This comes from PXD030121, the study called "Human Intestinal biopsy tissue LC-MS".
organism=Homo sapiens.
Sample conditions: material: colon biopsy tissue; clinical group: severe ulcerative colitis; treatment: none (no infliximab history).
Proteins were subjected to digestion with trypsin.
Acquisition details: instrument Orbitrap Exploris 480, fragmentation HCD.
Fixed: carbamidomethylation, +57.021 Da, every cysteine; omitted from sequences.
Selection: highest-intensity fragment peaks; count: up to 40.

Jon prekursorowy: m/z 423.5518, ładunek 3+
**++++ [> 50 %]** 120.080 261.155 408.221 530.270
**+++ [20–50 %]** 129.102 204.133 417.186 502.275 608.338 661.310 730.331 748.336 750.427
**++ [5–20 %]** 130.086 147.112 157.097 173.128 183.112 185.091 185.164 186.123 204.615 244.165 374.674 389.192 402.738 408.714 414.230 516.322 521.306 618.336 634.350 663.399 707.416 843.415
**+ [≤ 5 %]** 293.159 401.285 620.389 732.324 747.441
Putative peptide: CSSRAVSIFNK
Confidence: almost certain
PTMs: only the fixed ones | Elemental formula: C53H89N17O17S | Matched intensity: 55% | Organism: Homo sapiens | Observed mass: 1267.634 Da | Termini: one end was not made by the enzyme | Order not shown by the fragments: C1-V6
Annotation:
- 147.11: y1
- 261.16: y2
- 408.22: y3
- 204.62: y3(2+)
- 521.31: y4
- 608.34: y5
- 661.31: b6
- 748.34: b7
- 374.67: b7(2+)
- 129.10: y1-18
- 130.09: y1-17
- 730.33: b7-18
- 843.42: b8-18
- 120.08: F immonium